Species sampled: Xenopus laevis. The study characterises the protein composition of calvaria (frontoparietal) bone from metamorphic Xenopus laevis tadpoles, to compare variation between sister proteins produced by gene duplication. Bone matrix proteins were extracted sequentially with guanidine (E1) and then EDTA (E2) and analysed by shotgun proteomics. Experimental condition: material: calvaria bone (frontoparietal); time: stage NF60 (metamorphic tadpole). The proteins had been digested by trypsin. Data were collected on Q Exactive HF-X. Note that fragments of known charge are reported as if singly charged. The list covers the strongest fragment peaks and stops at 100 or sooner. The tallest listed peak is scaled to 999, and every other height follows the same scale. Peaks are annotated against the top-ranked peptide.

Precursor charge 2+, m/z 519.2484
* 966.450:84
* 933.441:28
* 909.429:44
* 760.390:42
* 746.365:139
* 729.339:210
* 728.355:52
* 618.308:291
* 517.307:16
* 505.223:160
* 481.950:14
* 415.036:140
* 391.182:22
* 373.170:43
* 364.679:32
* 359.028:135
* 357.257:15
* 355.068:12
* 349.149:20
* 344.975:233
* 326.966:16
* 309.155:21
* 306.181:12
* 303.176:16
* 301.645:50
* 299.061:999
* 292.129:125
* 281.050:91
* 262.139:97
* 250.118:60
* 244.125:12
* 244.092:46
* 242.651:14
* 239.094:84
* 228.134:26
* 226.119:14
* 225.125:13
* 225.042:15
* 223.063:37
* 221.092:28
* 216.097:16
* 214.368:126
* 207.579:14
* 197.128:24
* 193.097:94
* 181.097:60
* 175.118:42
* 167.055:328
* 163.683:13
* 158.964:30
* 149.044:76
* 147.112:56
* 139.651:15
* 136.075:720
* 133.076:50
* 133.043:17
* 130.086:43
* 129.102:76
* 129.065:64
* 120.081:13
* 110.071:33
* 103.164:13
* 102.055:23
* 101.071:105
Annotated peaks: a(2) (101.071) | imm E (102.055) | b(2) (129.065) | y(1)-H2O (129.102) | y(1)-NH3 (130.086) | imm Y (136.075) | y(1) (147.112) | int. GY-CO (193.097) | int. NE-CO (216.097) | int. GY (221.092) | int. LN (228.134) | int. NE (244.092) | y(2)-H2O (244.125) | y(2) (262.139) | b(3) (292.129) | int. GYQ (349.149) | y(6)-H2O(2+) (364.679) | y(3)-H2O (373.170) | y(3) (391.182) | y(4) (505.223) | y(5) (618.308) | y(6)-H2O (728.355) | y(6)-NH3 (729.339) | y(6) (746.365) | y(7) (909.429) | y(8) (966.450)
First choice: AGYQLNEDK (confidence 99%)
Modifications: none
Formula: C44H68N12O17
Theoretical neutral mass: 1036.4825 Da
Error: -0.3 ppm
Neutral mass: 1036.482 Da